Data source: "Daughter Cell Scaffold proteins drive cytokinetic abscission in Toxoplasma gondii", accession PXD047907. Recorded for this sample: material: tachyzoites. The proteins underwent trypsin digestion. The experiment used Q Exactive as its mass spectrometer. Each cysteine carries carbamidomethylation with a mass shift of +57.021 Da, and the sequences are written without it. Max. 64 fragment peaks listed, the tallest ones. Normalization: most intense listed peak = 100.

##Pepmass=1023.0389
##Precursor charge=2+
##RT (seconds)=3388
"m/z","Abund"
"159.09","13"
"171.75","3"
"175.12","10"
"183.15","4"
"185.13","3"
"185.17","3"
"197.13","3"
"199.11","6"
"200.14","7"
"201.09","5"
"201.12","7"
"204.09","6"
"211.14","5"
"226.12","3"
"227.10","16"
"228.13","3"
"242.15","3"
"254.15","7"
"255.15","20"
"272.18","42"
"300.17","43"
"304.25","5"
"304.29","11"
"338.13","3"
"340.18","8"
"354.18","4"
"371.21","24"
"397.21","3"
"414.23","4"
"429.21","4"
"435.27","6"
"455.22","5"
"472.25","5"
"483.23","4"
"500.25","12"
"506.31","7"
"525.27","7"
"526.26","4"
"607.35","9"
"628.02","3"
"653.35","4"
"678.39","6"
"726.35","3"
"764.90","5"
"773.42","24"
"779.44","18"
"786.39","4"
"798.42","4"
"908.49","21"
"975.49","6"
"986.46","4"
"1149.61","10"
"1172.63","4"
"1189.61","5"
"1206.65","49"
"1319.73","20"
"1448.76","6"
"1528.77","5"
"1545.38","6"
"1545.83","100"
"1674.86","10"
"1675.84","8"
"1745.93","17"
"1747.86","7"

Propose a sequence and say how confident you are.
WLAEPELGQLETATALFR, secure

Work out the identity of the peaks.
{"immonium W": 159.09, "y_1": 175.12, "internal LA": 185.13, "internal EP-CO": 199.11, "internal AE": 201.09, "internal EP": 227.10, "internal QL": 242.15, "a_2": 272.18, "b_2": 300.17, "internal PEL": 340.18, "b_3": 371.21, "internal PELG": 397.21, "y_3": 435.27, "a_4": 472.25, "b_4": 500.25, "y_4": 506.31, "internal PELGQ": 525.27, "y_5": 607.35, "y_6": 678.39, "b_6": 726.35, "y_14-NH3++": 764.90, "y_14++": 773.42, "y_7": 779.44, "y_8": 908.49, "y_10": 1149.61, "y_11-NH3": 1189.61, "y_11": 1206.65, "y_12": 1319.73, "y_13": 1448.76, "y_14": 1545.83, "y_15": 1674.86, "y_16": 1745.93}

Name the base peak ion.
m/z 1545.83 represents y_14, namely the last 14 residues (PELGQLETATALFR), charge 1+.

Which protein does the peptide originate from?
HEAT repeat-containing protein (TGGT1_305040, S7UI98), residues 148 to 165.